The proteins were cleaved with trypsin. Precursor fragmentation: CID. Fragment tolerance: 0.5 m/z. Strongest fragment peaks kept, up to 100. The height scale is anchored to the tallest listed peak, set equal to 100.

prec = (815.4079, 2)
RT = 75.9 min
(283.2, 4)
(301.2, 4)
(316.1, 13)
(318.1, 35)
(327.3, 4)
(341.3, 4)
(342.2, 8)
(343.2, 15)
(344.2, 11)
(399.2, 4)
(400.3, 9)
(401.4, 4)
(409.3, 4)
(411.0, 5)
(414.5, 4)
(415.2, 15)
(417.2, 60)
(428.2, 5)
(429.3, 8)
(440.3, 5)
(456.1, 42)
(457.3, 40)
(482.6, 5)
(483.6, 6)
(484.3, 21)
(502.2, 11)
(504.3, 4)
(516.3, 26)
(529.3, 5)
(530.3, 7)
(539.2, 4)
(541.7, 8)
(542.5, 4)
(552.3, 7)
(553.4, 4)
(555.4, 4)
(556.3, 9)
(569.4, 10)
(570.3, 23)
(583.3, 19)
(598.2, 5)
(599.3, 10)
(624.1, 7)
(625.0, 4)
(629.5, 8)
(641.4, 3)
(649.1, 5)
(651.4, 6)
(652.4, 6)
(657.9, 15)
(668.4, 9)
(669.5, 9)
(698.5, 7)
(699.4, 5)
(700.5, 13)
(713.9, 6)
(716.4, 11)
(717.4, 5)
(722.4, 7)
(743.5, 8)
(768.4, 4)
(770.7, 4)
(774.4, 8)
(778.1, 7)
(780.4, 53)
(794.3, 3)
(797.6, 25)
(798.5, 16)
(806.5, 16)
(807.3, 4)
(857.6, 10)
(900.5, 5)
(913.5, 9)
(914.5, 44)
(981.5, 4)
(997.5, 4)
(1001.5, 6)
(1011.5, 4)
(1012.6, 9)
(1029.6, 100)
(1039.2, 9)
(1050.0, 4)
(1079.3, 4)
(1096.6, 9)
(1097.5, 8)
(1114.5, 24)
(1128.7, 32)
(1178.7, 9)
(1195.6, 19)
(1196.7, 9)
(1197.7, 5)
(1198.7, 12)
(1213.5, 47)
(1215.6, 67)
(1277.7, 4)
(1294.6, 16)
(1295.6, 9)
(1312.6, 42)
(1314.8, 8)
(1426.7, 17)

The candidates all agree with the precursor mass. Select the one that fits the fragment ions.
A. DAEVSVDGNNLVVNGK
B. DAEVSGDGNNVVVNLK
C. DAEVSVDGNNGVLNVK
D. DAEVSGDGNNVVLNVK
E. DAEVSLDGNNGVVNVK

A fits best. How many b and y ions match? 24 for A, 8 for B, 17 for C, 8 for D and 9 for E.

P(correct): 99%
Annotated peaks: 301.2 y3-NH3; 316.1 b3; 318.1 y3; 399.2 y4-H2O; 400.3 y4-NH3; 415.2 b4; 417.2 y4; 429.3 y8^2; 484.3 b5-H2O; 502.2 b5; 516.3 y5; 583.3 b6-H2O; 599.3 y12-H2O^2; 629.5 y6; 657.9 y13^2; 716.4 b7; 717.4 b7 13C; 722.4 y14^2; 743.5 y7; 806.5 prec-H2O^2; 857.6 y8; 914.5 y9; 1001.5 b10; 1011.5 y10-H2O; 1029.6 y10; 1114.5 b11; 1128.7 y11; 1195.6 b12-H2O; 1196.7 b12-H2O 13C; 1198.7 y12-NH3; 1213.5 b12; 1215.6 y12; 1294.6 b13-H2O; 1312.6 b13; 1314.8 y13; 1426.7 b14